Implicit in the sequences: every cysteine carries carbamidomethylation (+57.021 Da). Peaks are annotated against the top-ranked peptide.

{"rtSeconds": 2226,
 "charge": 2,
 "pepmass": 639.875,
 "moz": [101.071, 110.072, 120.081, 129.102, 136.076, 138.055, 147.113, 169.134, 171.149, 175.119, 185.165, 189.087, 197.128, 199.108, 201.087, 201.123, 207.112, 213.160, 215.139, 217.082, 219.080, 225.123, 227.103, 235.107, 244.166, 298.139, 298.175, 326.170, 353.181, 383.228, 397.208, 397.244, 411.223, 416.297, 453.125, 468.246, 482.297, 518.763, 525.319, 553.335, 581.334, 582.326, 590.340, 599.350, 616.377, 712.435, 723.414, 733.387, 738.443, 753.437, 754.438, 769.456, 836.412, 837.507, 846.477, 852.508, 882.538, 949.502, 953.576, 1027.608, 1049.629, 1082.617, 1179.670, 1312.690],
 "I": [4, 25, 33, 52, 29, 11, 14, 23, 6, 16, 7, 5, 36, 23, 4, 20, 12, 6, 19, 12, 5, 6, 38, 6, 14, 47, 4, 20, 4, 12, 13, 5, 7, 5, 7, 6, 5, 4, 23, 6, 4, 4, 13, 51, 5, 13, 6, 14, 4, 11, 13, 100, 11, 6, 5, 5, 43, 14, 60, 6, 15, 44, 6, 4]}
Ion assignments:
- 175.12: y_1 +R
- 599.35: y_5
- 712.44: y_6 +L
- 769.46: y_7 +G
- 882.54: y_8 +L
- 953.58: y_9 +A
- 1082.62: y_10 +E
- 1179.67: y_11 +P
- 590.34: y_11²⁺
- 197.13: b_2 +VP
- 326.17: b_3 +E
- 397.21: b_4 +A
- 581.33: y_5-H2O
- 582.33: y_5-NH3
- 169.13: a_2
- 298.18: a_3
- 199.11: internal PE-CO
- 201.09: internal EA
- 227.10: internal PE
- 298.14: internal PEA
- 411.22: internal PEAL
- 468.25: internal PEALG
Top hit: VPEALGLPEVVR, 0.99
Modified residues: none | Intensity explained: 55% | Source protein: Inositol 1,4,5-trisphosphate receptor-interacting protein (Itprip, Q3TNL8) | Position in protein: 487-498 | Protein's organism: Mus musculus | Neutral mass: 1277.735 Da | Stretches of unproven order: P8-V11

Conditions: Sample species: Mus musculus. Sample details: strain: NIH3T3; material: cell lysate; extract: biotinylated 20(S)-hydroxycholesterol probe pulldown. Protease for the digest: trypsin. Fragmentation mode: HCD.